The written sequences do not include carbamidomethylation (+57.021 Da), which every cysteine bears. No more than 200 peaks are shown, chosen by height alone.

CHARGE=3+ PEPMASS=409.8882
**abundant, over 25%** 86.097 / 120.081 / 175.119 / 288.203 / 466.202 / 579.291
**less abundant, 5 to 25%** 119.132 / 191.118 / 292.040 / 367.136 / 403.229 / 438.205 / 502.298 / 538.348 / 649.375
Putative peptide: DHGGVLFVDLR
Confidence: confident
Not ruled out: none
Modifications: none; Theoretical neutral mass: 1226.6408 Da; Mass error: +1.6 ppm; Share of listed intensity explained: 86%; Bonds covered: 7 of 10; Precursor neutral mass: 1226.643 Da
Annotation: 120.081 [immonium F], 288.203 [y2], 86.097 [immonium L/I], 466.202 [b5], 579.291 [b6], 175.119 [y1], 403.229 [y3], 367.136 [b4], 502.298 [y4]

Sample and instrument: Sample conditions: organism: biofilm bacterial community (Sphingomonas, Caulobacter, Acidovorax); material: biofilm scraped from pool wall; setting: storage pool for radioactive materials in a nuclear facility. Enzyme used for proteolysis: trypsin. Instrument for these spectra: Q Exactive HF.